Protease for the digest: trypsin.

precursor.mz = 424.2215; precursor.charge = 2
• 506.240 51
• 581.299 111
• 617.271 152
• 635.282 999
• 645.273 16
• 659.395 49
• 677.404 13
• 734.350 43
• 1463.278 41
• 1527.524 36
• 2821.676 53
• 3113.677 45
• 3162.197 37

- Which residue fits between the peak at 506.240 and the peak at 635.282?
  The gap is 129.042, which matches glutamate (E), residue mass 129.043.

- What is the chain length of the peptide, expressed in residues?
  Peptide length = 7 residues.

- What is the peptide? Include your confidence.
    LVEMAER, almost certain

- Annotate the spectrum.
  {"506.240": "y4", "635.282": "y5", "734.350": "y6", "617.271": "y5-H2O"}

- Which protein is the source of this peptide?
  Small, acid-soluble spore protein beta (sspB, Q17ZZ3), residues 56 to 62.

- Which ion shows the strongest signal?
  That peak, m/z 635.282, is y5: the last 5 residues (EMAER), charge 1+.